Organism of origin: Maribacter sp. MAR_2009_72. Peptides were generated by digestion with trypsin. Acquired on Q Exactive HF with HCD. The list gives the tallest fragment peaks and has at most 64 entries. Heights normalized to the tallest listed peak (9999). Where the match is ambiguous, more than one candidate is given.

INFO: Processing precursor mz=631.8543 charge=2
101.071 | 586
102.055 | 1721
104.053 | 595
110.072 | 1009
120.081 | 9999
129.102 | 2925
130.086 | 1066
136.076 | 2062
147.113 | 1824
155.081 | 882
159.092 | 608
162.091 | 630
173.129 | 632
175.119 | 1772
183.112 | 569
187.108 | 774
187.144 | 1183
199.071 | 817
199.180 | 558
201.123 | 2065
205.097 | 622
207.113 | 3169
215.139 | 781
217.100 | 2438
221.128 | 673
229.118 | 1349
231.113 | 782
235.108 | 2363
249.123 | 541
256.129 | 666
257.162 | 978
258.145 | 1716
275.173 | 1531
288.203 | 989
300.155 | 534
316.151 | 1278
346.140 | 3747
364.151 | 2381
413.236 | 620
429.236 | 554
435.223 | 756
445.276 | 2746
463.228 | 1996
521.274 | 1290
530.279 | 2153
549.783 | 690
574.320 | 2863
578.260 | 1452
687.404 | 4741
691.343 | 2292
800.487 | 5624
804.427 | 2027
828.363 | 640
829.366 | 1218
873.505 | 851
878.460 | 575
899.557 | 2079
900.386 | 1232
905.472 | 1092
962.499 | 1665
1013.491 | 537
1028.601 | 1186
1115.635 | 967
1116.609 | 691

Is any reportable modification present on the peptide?
The answer is no.

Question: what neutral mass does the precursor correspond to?
1261.694 Da, the result of (m/z minus 1.00728) times 2.

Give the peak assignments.
mz,ion
147.113,y1
275.173,y2
445.276,y4
574.320,y5
687.404,y6
800.487,y7
899.557,y8
1028.601,y9
1115.635,y10
235.108,b2
364.151,b3
129.102,y1-H2O
130.086,y1-NH3
257.162,y2-H2O
258.145,y2-NH3
217.100,b2-H2O
346.140,b3-H2O
207.113,a2
201.123,int EV-CO
229.118,int EV
300.155,int IEG
316.151,int SEV
429.236,int SEVI
101.071,Imm-Q
102.055,Imm-E
120.081,Imm-F

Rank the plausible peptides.
1. FSEVIIEGLQK (99%)
Likely also present: FGPGTLIDGMQK/2 at m/z 632.32, with b2 205.097, y5 578.260, y6 691.343, y7 804.427, y8 905.472, y9 962.499